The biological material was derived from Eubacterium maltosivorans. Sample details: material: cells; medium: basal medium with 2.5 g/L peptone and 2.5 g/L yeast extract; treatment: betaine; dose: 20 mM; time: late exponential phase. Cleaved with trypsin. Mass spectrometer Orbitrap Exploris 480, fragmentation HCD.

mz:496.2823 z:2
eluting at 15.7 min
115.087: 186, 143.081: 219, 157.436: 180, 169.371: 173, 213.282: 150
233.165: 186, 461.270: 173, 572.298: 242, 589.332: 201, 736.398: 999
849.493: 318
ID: AALFQQSVK (secure)
Formula: C45H74N12O13
Calculated mass: 990.5498 Da
Backbone bonds with an ion: 4 of 8
From protein: Glycerol-3-phosphate dehydrogenase (CPZ25_007525, A0A4P9C951)
Residues: 226-234
Residues whose order the peaks leave open: Q6-K9
Peak labels: 461.270 is y4, 589.332 is y5, 736.398 is y6, 849.493 is y7, 143.081 is b2, 572.298 is y5-NH3, 115.087 is a2